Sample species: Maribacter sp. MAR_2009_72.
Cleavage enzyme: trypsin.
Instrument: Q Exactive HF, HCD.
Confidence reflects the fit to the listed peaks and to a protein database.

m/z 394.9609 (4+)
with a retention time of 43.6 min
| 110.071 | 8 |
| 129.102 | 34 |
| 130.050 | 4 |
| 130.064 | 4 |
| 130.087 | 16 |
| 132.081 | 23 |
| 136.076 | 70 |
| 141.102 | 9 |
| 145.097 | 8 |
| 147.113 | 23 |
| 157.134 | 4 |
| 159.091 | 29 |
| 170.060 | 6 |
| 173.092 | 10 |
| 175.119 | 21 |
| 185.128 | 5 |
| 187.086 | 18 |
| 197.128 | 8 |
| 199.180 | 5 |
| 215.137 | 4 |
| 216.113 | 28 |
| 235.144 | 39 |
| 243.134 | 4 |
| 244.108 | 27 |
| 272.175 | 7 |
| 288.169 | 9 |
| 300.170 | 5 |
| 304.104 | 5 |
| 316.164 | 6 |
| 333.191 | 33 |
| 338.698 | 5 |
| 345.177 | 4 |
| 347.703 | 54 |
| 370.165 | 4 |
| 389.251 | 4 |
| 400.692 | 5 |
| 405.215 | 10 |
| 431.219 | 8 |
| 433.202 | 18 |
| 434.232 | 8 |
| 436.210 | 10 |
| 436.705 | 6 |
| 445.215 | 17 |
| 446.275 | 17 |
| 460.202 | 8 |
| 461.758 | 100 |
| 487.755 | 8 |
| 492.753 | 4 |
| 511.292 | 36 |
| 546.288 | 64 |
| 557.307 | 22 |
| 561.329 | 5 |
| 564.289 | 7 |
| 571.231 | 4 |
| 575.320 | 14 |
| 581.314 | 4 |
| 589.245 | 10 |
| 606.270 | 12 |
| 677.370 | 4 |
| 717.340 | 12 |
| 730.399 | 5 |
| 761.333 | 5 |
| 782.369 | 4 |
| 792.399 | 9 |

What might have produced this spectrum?
KTDDEKTALELWK, 99%

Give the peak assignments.
- 147.113: y1
- 333.191: y2
- 446.275: y3
- 575.320: y4
- 345.177: b3
- 173.092: b3^2
- 460.202: b4
- 589.245: b5
- 717.340: b6
- 445.215: b8^2
- 129.102: y1-H2O
- 130.087: y1-NH3
- 316.164: y2-NH3
- 557.307: y4-H2O
- 571.231: b5-H2O
- 400.692: b7-H2O^2
- 436.210: b8-H2O^2
- 436.705: b8-NH3^2
- 492.753: b9-H2O^2
- 159.091: imm W

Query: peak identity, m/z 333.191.
m/z 333.191 is labelled y2, which refers to the last 2 residues (WK), charge 1+.